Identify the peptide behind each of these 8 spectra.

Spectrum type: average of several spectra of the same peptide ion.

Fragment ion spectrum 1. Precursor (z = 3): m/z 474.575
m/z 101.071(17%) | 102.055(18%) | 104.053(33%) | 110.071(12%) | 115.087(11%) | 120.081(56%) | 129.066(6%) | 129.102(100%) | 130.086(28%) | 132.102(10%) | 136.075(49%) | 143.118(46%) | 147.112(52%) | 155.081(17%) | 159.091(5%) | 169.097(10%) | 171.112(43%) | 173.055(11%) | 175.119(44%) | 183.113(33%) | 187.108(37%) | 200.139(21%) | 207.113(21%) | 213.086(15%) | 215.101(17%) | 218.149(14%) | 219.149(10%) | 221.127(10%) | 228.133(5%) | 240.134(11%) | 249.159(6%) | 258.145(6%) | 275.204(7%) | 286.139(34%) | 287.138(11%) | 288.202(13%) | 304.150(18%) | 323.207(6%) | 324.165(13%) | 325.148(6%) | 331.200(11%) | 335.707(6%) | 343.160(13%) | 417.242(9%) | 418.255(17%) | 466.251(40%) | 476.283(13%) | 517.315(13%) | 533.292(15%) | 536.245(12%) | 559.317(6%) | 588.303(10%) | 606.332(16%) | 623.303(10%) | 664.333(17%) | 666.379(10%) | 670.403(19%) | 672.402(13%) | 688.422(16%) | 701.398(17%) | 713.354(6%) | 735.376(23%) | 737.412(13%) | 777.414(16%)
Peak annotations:
| m/z | ion |
|---|---|
| 147.112 | y1 |
| 275.204 | y2 |
| 666.379 | y5 |
| 737.412 | y6 |
| 228.133 | b2 |
| 129.102 | y1-18 |
| 130.086 | y1-17 |
| 324.165 | b3-18 |
| 325.148 | b3-17 |
| 536.245 | b5-18 |
| 101.071 | a1 |
| 200.139 | a2 |
| 104.053 | M immonium |
| 136.075 | Y immonium |
Proposed peptide: QVNPDMADYIKK, 0.90
Protein: Peptidoglycan D,D-transpeptidase FtsI (ftsI, P0AD68)
Order taken from the database: Q1-V2, N3-M6, D8-I10

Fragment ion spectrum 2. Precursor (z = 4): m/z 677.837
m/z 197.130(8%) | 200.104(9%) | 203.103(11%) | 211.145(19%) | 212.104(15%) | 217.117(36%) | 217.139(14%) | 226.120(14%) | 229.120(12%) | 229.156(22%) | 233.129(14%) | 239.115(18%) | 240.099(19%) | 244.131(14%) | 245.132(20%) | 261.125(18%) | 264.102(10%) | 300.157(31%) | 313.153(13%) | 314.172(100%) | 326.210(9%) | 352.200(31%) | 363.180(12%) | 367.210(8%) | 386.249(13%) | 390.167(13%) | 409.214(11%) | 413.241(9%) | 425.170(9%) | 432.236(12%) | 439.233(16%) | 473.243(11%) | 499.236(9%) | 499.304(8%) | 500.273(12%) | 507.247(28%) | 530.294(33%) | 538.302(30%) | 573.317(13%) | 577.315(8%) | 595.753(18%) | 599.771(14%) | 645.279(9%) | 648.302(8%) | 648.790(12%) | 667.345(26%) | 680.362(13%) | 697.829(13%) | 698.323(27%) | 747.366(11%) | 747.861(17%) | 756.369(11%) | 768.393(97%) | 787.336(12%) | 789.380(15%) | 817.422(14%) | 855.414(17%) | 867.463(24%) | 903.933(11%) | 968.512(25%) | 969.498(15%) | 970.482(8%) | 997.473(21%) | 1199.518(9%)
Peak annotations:
| m/z | ion |
|---|---|
| 439.233 | y3 |
| 538.302 | y4 |
| 667.345 | y5 |
| 768.393 | y6 |
| 867.463 | y7 |
| 968.512 | y8 |
| 756.369 | b14^2+ |
| 239.115 | b2-18 |
| 240.099 | b2-17 |
| 1199.518 | b11-17 |
| 599.771 | b11-18^2+ |
| 648.302 | b12-18^2+ |
| 648.790 | b12-17^2+ |
| 697.829 | b13-18^2+ |
| 698.323 | b13-17^2+ |
| 747.366 | b14-18^2+ |
| 747.861 | b14-17^2+ |
Proposed peptide: QQADSSPVHHEPVVTQTVTEVYTR, 0.90
Order taken from the database: Q1-V14, T15-Q16, Y22-R24

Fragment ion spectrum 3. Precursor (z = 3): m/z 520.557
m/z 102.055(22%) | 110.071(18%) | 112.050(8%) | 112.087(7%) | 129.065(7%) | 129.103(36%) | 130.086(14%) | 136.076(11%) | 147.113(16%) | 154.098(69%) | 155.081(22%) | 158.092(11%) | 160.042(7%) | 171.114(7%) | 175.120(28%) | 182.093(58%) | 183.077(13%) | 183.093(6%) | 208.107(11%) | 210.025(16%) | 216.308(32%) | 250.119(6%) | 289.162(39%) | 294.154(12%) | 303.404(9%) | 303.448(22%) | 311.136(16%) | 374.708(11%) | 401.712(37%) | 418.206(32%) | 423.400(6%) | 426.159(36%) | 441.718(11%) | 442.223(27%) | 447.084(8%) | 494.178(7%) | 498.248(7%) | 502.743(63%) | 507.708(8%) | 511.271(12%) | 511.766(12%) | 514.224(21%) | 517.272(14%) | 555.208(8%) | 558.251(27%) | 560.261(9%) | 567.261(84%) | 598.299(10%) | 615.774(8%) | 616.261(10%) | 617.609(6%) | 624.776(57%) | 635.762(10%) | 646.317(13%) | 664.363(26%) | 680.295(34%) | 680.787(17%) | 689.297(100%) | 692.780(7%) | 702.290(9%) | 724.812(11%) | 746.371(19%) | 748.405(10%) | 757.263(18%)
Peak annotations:
| m/z | ion |
|---|---|
| 175.120 | y1 |
| 289.162 | y3 |
| 418.206 | y4 |
| 517.272 | y5 |
| 646.317 | y6 |
| 401.712 | y7^2+ |
| 502.743 | y9^2+ |
| 567.261 | y10^2+ |
| 624.776 | y11^2+ |
| 689.297 | y12^2+ |
| 724.812 | y13^2+ |
| 183.077 | b2 |
| 158.092 | y1-17 |
| 558.251 | y10-18^2+ |
| 615.774 | y11-18^2+ |
| 616.261 | y11-17^2+ |
| 680.295 | y12-18^2+ |
| 680.787 | y12-17^2+ |
| 155.081 | a2 |
| 102.055 | E immonium |
| 112.087 | R-17 immonium |
Proposed peptide: Q[Gln->pyro-Glu]AEDESDREVEGGR, 0.99
Protein: Translation initiation factor IF-2 (infB, P0A705)
Order taken from the database: S6-D7

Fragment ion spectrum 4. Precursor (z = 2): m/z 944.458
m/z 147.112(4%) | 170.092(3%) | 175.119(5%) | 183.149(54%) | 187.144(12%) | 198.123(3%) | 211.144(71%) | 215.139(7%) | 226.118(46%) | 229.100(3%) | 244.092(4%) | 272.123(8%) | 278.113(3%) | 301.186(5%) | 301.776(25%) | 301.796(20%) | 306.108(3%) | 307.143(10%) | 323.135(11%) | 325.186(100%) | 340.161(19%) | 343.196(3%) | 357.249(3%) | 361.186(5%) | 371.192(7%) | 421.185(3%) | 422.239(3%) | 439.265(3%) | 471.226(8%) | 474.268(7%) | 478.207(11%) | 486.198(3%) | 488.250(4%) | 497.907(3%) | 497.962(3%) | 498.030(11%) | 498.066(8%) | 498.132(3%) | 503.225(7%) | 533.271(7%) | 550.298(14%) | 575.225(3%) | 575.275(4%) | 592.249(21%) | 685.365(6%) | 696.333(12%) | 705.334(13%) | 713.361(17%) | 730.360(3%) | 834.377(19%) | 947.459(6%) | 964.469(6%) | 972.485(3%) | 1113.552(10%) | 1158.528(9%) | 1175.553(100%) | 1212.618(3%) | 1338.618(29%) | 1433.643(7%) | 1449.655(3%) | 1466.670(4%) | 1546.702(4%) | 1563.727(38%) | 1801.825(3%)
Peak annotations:
| m/z | ion |
|---|---|
| 147.112 | y1 |
| 307.143 | y2 |
| 421.185 | y3 |
| 478.207 | y4 |
| 592.249 | y5 |
| 705.334 | y6 |
| 834.377 | y7 |
| 947.459 | y8 |
| 1175.553 | y10 |
| 1338.618 | y11 |
| 1466.670 | y12 |
| 1563.727 | y13 |
| 211.144 | b2 |
| 325.186 | b3 |
| 422.239 | b4 |
| 550.298 | b5 |
| 713.361 | b6 |
| 575.225 | y5-17 |
| 1158.528 | y10-17 |
| 1449.655 | y12-17 |
| 1546.702 | y13-17 |
| 533.271 | b5-17 |
| 696.333 | b6-17 |
| 183.149 | a2 |
| 685.365 | a6 |
| 198.123 | PQ-28 internal |
| 226.118 | PQ internal |
| 229.100 | PM internal |
| 340.161 | NPQ internal |
| 471.226 | PMIE internal |
| 503.225 | NPQY internal |
| 730.360 | PQYPMI internal |
Proposed peptide: PLNPQYPMIEINGNC[Carbamidomethyl]K, 0.99
Order taken from the database: P1-L2, P7-M8

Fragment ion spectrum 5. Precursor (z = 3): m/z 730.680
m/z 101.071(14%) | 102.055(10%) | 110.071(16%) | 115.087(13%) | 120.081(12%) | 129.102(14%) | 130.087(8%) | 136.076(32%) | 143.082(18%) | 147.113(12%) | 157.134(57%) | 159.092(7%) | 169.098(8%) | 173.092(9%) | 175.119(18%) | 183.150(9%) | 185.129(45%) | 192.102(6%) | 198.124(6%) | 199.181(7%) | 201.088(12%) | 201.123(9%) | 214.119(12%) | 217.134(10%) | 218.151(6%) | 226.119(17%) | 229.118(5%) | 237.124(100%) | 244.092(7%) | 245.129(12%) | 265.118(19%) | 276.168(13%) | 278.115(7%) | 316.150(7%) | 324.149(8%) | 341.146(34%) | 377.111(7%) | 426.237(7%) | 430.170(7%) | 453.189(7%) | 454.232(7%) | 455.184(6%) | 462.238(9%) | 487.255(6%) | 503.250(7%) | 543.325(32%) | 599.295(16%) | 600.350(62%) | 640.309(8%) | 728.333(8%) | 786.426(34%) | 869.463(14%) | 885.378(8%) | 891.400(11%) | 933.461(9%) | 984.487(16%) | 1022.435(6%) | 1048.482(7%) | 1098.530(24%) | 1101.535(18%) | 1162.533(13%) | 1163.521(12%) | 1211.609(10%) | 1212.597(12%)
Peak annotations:
| m/z | ion |
|---|---|
| 175.119 | y1 |
| 276.168 | y2 |
| 543.325 | y5 |
| 600.350 | y6 |
| 786.426 | y7 |
| 933.461 | y8 |
| 1048.482 | y9 |
| 1162.533 | y10 |
| 869.463 | y8-64 |
| 984.487 | y9-64 |
| 1098.530 | y10-64 |
| 1211.609 | y11-64 |
| 101.071 | a1 |
| 377.111 | NDM[Oxidation] internal |
| 102.055 | E immonium |
| 159.092 | W immonium |
| 1163.521 | y10 iso1 |
| 1212.597 | y11-64 iso1 |
Proposed peptide: QSDEDRALLNDM[Oxidation]WGPGLTR, 0.90
Protein: Enterobactin synthase component B (entB, P0ADI4)
Order taken from the database: Q1-L9, P15-L17
Further peaks fit a co-eluting peptide: TYNPQDIEQPLYEHWEK (3+, m/z 730.68): y1 147.113, b2 265.118, y3 462.238, y4 599.295, y5 728.333, y6 891.400, y8 1101.535

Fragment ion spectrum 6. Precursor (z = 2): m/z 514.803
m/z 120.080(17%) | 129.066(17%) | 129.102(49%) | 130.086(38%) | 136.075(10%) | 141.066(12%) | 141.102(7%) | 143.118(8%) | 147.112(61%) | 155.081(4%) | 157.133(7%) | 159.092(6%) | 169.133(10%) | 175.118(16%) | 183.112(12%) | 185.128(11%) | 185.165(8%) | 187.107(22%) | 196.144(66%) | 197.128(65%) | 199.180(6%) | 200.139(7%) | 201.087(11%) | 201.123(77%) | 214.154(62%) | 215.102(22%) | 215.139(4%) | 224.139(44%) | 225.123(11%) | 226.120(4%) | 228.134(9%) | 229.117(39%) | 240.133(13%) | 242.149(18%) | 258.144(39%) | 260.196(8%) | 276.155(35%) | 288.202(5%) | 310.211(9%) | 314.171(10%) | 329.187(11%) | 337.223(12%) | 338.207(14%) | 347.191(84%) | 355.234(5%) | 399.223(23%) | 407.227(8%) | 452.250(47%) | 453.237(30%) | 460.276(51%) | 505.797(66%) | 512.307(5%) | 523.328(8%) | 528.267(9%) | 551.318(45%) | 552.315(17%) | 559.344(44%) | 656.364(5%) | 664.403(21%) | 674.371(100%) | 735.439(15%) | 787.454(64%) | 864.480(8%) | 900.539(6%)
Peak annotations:
| m/z | ion |
|---|---|
| 147.112 | y1 |
| 276.155 | y2 |
| 347.191 | y3 |
| 460.276 | y4 |
| 559.344 | y5 |
| 674.371 | y6 |
| 787.454 | y7 |
| 900.539 | y8 |
| 242.149 | b2 |
| 355.234 | b3 |
| 129.102 | y1-18 |
| 130.086 | y1-17 |
| 258.144 | y2-18 |
| 329.187 | y3-18 |
| 656.364 | y6-18 |
| 224.139 | b2-18 |
| 225.123 | b2-17 |
| 337.223 | b3-18 |
| 338.207 | b3-17 |
| 452.250 | b4-18 |
| 453.237 | b4-17 |
| 551.318 | b5-18 |
| 664.403 | b6-18 |
| 735.439 | b7-18 |
| 864.480 | b8-18 |
| 214.154 | a2 |
| 505.797 | precursor-18^2+ |
| 157.133 | IA-28 internal |
| 185.128 | IA internal |
| 187.107 | DV-28 internal |
| 201.087 | AE internal |
| 201.123 | ID-28 internal |
| 215.102 | DV internal |
| 229.117 | ID internal |
| 314.171 | IAE internal |
| 399.223 | DVIA internal |
| 552.315 | b5-18 iso1 |
Proposed peptide: QLIDVIAEK, 0.99
Protein: DNA-binding protein HU-alpha (hupA, P0ACF0)
Order taken from the database: none

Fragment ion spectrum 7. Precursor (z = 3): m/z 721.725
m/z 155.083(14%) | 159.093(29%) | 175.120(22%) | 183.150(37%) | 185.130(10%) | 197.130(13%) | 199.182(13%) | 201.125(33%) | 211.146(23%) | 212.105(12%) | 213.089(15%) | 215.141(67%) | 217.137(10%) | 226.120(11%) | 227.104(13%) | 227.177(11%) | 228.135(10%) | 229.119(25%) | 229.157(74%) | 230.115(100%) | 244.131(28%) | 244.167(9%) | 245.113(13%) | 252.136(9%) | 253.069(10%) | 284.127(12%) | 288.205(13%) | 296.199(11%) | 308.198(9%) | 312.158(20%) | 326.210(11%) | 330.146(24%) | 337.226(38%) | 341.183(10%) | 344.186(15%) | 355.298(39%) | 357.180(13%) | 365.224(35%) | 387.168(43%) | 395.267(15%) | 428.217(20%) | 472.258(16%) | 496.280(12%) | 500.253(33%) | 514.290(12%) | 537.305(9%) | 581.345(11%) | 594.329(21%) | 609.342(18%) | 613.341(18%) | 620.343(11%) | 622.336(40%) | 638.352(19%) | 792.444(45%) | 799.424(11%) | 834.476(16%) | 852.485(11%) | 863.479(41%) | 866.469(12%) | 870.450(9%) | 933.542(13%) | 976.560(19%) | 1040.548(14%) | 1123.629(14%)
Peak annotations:
| m/z | ion |
|---|---|
| 175.120 | y1 |
| 288.205 | y2 |
| 622.336 | y5 |
| 792.444 | y7 |
| 863.479 | y8 |
| 976.560 | y9 |
| 1123.629 | y10 |
| 330.146 | b3 |
| 387.168 | b4 |
| 500.253 | b5 |
| 613.341 | b6 |
| 1040.548 | b10 |
| 472.258 | a5 |
| 228.135 | GLG internal |
| 357.180 | LDQ internal |
| 428.217 | LDQA internal |
Proposed peptide: Q[Gln->pyro-Glu]FAGLLLDQAFLAGLGNYLR, 0.99
Protein: Endonuclease 8 (nei, P50465)
Order taken from the database: Q1-A3, L7-A10, G14-L15, G16-Y18

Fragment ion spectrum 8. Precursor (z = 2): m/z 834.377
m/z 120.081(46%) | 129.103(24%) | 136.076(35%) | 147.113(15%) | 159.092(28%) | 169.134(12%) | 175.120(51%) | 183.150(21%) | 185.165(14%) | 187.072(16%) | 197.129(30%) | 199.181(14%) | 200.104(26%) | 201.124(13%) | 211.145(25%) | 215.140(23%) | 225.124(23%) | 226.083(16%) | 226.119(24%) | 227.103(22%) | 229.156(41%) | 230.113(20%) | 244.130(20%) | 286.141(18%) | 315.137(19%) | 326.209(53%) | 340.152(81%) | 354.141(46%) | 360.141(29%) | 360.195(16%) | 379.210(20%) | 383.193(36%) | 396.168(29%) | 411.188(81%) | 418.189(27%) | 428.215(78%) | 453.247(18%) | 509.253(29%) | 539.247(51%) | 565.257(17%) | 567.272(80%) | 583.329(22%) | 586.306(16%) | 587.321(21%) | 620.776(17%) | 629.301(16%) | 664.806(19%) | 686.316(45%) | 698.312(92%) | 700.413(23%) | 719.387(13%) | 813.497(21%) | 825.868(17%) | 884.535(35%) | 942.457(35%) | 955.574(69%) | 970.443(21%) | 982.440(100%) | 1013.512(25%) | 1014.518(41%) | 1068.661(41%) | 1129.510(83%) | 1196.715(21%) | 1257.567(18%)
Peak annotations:
| m/z | ion |
|---|---|
| 175.120 | y1 |
| 379.210 | y3 |
| 567.272 | y5 |
| 698.312 | y6 |
| 418.189 | y7^2+ |
| 982.440 | y8 |
| 1129.510 | y9 |
| 565.257 | y9^2+ |
| 1257.567 | y10 |
| 664.806 | y11^2+ |
| 225.124 | b2 |
| 340.152 | b3 |
| 411.188 | b4 |
| 539.247 | b5 |
| 686.316 | b6 |
| 970.443 | b8 |
| 620.776 | y10-17^2+ |
| 197.129 | a2 |
| 383.193 | a4 |
| 942.457 | a8 |
| 825.868 | precursor-17^2+ |
| 187.072 | DA internal |
| 200.104 | AQ internal |
| 428.215 | LDAQ internal |
| 120.081 | F immonium |
Proposed peptide: Q[Gln->pyro-Glu]LDAQFFHMGMGFR, 0.99
Protein: Glucans biosynthesis protein D (mdoD, P40120)
Order taken from the database: Q1-L2, G10-M11, G12-F13

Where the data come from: Species: Escherichia coli. Fragmentation mode: HCD.